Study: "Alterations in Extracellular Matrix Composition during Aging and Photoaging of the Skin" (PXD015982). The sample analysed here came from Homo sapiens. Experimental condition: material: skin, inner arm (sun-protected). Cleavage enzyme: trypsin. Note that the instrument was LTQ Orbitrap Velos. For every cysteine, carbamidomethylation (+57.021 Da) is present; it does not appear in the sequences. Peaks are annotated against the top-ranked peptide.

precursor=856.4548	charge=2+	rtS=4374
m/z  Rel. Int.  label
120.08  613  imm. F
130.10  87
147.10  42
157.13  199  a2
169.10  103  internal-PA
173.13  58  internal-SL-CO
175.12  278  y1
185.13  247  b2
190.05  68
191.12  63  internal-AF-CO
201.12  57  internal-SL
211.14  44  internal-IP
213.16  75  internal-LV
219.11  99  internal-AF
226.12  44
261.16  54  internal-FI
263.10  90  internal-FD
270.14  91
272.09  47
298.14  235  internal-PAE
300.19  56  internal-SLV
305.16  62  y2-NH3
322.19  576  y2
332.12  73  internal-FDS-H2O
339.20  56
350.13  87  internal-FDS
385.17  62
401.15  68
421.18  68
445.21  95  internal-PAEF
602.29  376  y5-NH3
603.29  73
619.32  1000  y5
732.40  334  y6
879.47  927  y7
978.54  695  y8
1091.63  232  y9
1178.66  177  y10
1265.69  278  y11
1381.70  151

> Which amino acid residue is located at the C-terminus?
Arginine, symbol R.

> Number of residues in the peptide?
15 residues long.

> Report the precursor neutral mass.
Multiplying (m/z − 1.00728) by 2 gives a neutral mass of 1710.895 Da.

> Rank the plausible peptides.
{"IAFDSSLVFIPAEFR": 0.99}

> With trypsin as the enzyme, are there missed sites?
None were missed.

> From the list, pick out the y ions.
y1, y2, y5, y6, y7, y8, y9, y10 and y11.

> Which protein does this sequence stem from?
Collagen alpha-3(VI) chain (COL6A3, P12111), residues 595 to 609.

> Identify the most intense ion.
The peak at m/z 619.32 is y5: the last 5 residues (PAEFR), charge 1+.